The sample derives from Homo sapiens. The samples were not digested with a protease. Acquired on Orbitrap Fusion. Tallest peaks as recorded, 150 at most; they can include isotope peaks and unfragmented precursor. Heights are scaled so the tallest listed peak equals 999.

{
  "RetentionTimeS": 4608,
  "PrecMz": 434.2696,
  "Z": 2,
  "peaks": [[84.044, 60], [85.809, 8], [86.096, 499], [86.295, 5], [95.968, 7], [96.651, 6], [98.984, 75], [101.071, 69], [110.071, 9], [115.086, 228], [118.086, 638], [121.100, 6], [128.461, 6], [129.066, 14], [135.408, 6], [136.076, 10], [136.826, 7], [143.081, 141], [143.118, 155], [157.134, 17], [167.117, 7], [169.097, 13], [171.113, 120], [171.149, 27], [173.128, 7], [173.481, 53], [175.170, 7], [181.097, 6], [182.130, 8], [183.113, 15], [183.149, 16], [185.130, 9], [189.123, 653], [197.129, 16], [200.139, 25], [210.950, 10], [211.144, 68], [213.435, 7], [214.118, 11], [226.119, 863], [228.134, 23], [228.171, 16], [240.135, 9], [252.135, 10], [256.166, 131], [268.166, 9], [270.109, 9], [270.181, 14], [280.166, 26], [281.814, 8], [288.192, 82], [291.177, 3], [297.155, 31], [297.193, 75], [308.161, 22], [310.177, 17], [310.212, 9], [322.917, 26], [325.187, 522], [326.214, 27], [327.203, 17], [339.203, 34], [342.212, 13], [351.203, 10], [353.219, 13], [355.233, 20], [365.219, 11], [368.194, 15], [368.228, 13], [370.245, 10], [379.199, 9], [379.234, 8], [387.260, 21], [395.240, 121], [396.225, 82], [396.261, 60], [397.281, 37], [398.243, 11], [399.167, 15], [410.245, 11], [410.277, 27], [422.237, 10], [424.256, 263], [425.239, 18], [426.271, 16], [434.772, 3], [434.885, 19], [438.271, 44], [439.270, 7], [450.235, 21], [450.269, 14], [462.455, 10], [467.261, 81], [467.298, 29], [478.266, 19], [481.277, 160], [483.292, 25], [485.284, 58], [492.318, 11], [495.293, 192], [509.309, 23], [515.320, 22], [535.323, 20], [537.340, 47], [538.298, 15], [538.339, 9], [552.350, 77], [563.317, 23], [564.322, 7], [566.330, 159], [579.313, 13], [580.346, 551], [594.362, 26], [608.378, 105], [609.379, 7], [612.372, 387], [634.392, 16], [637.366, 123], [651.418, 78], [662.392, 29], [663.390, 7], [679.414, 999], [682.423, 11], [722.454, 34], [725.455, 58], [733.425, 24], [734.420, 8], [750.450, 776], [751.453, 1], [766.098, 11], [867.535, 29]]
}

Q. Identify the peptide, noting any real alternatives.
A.
  AALPQVVAV [99%]

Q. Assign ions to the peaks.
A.
118.086	y1
189.123	y2
288.192	y3
387.260	y4
515.320	y5
612.372	y6
725.455	y7
143.081	b2
256.166	b3
353.219	b4
481.277	b5
580.346	b6
679.414	b7
750.450	b8
270.181	y3-H2O
563.317	b6-NH3
662.392	b7-NH3
733.425	b8-NH3
115.086	a2
228.171	a3
651.418	a7
722.454	a8
867.535	p
157.134	internal AL-CO
183.149	internal LP-CO
185.130	internal AL
200.139	internal QV-CO
211.144	internal LP
226.119	internal PQ
228.134	internal QV
325.187	internal PQV
327.203	internal QVV
339.203	internal LPQ
398.243	internal QVVA
424.256	internal PQVV
438.271	internal LPQV
495.293	internal PQVVA
84.044	imm(Q-NH3)
86.096	imm(L/I)
101.071	imm(Q)
564.322	b6-NH3 13C
663.390	b7-NH3 13C
751.453	b8 13C
Apparently also in the isolation window: GLAALAVHL (2+), giving b2 171.113, y3 368.228, b5 426.271, y4 439.270, y5 552.350